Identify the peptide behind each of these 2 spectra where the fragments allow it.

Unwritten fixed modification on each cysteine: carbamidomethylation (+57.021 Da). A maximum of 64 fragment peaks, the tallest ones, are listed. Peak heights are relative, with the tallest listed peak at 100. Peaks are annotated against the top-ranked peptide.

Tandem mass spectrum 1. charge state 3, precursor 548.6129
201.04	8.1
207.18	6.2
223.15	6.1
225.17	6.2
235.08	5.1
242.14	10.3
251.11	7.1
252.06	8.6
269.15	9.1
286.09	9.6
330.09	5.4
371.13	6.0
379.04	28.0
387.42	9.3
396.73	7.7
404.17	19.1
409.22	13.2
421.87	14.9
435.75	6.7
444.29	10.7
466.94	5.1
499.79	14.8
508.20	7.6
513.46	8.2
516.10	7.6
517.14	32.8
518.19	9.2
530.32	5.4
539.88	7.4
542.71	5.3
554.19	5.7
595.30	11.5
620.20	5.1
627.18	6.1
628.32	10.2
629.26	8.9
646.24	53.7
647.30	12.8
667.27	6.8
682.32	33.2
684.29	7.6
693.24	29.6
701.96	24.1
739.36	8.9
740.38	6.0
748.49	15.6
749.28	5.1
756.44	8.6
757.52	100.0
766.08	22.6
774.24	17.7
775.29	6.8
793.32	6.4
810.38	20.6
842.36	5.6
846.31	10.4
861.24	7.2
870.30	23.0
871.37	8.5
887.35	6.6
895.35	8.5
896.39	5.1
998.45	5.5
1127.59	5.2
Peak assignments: nothing assigned
Call: not identified

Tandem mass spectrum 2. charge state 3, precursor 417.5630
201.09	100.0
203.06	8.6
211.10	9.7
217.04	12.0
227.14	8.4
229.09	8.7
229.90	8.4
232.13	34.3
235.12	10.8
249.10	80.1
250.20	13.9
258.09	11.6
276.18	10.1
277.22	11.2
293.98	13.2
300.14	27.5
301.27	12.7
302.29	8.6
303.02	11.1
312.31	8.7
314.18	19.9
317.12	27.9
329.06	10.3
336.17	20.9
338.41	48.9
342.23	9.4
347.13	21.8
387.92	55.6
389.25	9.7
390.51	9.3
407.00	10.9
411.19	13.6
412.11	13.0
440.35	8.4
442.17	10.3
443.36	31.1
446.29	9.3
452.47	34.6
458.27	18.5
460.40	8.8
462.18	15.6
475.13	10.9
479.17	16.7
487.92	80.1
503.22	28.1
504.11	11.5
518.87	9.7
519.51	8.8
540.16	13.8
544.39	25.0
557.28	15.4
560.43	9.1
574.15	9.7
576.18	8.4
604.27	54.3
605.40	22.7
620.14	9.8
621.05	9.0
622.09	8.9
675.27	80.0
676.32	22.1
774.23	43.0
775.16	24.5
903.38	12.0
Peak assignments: y2 +K[+14.0157]R at 317.12 | y3 +E at 446.29 | y4 +G at 503.22 | y5 +T at 604.27 | y6 +A at 675.27 | y6++ at 338.41 | y7 +V at 774.23 | y7++ at 387.92 | y8 +E at 903.38 | y8++ at 452.47 | y9++ +A at 487.92 | y10++ +L at 544.39 | b5 at 576.18 | y2-NH3 at 300.14 | a2 at 249.10 | y4 M+1 at 504.11 | y5 M+1 at 605.40 | y6 M+1 at 676.32 | y7 M+1 at 775.16
Call: YLAEVATGEK[+14.0157]R
Assignment confidence: 85%
Lower-ranked matches: none in contention
Calculated mass: 1249.6667 Da; Cleavages seen: 9 of 10; Residues the ladder does not order: K10-R11

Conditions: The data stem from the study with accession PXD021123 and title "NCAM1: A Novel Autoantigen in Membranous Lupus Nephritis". Species of origin: Homo sapiens. Protease: trypsin. The instrument in this experiment was Orbitrap Fusion Lumos. Fragment tolerance: 0.5 m/z.